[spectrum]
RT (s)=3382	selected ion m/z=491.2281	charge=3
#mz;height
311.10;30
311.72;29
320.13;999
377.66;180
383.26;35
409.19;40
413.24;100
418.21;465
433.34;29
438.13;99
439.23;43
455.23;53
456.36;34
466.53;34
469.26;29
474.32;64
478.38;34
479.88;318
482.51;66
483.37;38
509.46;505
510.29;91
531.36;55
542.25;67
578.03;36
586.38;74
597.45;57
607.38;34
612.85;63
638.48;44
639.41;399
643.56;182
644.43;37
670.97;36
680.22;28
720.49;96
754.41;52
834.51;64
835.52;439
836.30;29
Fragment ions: 383.26 y3 | 597.45 y5 | 509.46 y8 2+ | 643.56 y10 2+ | 455.23 b3 | 438.13 b6 2+ | 479.88 b7-H2O 2+
Rank 1: WMHPC[Carbamidomethyl]YTLNNK[Label:13C(6)15N(2)]
Estimated confidence: very likely, 95%
Modifications: carbamidomethylation on C5 and a heavy SILAC label on K11 | Molecular formula: C59[13C]6H94N16[15N]2O17S2 | Calculated monoisotopic mass: 1470.6628 Da | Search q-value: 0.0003 | Organism: Staphylococcus aureus

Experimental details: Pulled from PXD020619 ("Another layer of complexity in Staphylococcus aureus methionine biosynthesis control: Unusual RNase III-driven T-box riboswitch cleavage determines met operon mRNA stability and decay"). Source species: Staphylococcus aureus subsp. aureus str. Newman. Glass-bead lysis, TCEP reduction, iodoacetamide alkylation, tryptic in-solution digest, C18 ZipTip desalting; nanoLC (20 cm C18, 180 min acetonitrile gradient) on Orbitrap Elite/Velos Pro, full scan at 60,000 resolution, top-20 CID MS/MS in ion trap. Protein digestion was performed with trypsin. Fragmented by CID. Low-resolution MS/MS; allow 0.5 m/z on fragment masses.